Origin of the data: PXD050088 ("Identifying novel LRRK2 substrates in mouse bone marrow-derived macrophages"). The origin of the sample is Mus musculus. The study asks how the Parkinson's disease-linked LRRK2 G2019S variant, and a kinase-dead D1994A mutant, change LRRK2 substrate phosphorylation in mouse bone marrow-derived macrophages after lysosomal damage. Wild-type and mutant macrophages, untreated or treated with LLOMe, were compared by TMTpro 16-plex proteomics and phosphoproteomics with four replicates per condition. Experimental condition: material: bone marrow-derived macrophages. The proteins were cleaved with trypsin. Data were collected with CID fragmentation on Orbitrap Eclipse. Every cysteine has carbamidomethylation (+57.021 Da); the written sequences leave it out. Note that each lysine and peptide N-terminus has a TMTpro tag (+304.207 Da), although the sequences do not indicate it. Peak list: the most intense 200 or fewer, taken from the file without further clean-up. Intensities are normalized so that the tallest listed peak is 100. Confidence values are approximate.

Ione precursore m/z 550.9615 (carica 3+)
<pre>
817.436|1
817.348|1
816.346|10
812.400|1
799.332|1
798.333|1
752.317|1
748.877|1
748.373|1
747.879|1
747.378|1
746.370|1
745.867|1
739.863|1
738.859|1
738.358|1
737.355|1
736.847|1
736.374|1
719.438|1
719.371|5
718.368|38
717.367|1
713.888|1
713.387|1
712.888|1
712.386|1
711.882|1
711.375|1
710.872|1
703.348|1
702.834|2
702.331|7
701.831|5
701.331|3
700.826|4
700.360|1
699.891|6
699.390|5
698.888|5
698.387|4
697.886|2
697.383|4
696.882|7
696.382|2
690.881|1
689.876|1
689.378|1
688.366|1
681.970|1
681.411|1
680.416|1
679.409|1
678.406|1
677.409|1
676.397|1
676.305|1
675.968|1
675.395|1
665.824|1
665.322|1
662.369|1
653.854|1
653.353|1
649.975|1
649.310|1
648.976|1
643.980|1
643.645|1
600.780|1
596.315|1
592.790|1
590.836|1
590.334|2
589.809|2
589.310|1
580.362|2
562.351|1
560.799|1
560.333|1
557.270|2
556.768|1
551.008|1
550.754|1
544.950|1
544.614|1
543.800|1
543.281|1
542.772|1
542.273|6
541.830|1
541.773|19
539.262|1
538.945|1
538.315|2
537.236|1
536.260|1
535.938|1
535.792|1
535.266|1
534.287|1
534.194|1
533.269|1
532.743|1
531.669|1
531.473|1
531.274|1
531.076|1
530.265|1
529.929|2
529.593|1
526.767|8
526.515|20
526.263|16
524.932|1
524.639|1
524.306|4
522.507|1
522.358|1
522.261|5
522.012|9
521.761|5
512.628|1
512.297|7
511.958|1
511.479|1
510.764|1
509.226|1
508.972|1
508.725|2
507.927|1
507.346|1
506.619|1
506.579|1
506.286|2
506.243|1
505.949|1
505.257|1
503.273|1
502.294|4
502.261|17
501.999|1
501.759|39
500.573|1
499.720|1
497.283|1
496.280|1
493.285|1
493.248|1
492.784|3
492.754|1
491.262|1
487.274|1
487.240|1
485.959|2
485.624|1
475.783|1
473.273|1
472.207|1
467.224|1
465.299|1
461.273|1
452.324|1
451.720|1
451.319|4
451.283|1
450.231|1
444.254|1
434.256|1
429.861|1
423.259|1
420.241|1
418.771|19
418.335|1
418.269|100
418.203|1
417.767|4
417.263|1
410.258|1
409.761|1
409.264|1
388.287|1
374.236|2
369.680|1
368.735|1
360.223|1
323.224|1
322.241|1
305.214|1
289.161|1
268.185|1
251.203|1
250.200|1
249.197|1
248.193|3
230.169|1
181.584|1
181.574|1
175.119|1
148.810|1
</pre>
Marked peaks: 305.214 [tag ion], 360.223 [y3-NH3(2+)], 368.735 [y3(2+)], 409.264 [y4-H2O(2+)], 418.269 [y4(2+)], 418.771 [y4(2+) iso1], 451.319 [y1], 452.324 [y1 iso1], 472.207 [b1], 475.783 [y5(2+)], 487.274 [b6-H3PO4(2+)], 502.294 [b2-H3PO4], 536.260 [b6(2+)], 562.351 [y2-H2O], 580.362 [y2], 590.334 [y7(2+)], 590.836 [y7(2+) iso1], 600.780 [b7(2+)], 718.368 [b4-H3PO4], 719.371 [b4-H3PO4 iso1], 719.438 [y3-NH3], 798.333 [b4-H2O], 799.332 [b4-H2O iso1], 816.346 [b4], 817.348 [b4 iso1], 817.436 [b5-H3PO4]
ID: S[Phospho]QTDVREK [high, 98%]
Modified residues: phosphorylation on S1
Elemental formula: C54[13C]14H118N15[15N]4O25P
Calculated mass: 1649.8635 Da
Error: -0.5 ppm
Intensity explained: 38%
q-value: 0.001
Precursor neutral mass: 1649.863 Da
Residues the ladder does not order: Q2-T3